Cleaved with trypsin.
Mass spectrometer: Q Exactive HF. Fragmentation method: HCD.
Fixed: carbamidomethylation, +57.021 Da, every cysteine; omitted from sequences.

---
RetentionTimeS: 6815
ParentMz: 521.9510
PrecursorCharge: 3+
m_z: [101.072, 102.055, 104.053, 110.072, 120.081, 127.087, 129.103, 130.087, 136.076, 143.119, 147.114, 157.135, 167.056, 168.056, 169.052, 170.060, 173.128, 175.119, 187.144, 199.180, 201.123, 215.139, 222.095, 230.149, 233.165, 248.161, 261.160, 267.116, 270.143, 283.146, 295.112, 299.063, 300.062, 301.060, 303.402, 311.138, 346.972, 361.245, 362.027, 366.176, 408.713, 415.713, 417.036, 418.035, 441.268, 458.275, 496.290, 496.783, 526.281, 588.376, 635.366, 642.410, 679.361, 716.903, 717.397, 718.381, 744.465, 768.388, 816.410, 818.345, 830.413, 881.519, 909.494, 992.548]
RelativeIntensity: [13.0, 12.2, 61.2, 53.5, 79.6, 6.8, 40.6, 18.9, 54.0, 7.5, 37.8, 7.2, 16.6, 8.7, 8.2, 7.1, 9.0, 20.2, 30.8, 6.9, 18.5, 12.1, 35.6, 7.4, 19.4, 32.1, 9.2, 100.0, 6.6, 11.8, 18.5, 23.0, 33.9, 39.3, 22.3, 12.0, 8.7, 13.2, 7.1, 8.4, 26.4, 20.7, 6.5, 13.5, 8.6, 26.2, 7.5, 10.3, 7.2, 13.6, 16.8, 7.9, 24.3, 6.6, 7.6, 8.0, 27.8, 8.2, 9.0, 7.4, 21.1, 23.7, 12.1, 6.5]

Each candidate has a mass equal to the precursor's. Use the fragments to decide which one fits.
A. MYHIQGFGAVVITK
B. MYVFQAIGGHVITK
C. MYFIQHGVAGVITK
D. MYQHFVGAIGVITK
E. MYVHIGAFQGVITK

Answer: C
A count of matched b and y ions gives 6 for A, 6 for B, 10 for C, 6 for D and 6 for E.

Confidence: 0.99
Peak assignments: 101.072: immonium Q, 104.053: immonium M, 110.072: immonium H, 120.081: immonium F, 129.103: y1-H2O, 130.087: y1-NH3, 136.076: immonium Y, 147.114: y1, 187.144: internal IT-CO, 215.139: internal IT, 230.149: y2-H2O, 233.165: internal FI-CO, 248.161: y2, 261.160: internal FI, 267.116: a2, 283.146: internal YF-CO, 295.112: b2, 311.138: internal YF, 361.245: y3, 441.268: y9 2+, 496.290: y10-H2O 2+, 496.783: y10-NH3 2+, 526.281: internal FIQH, 588.376: y6, 635.366: y12 2+, 716.903: y13 2+, 744.465: y8, 881.519: y9, 992.548: y10-NH3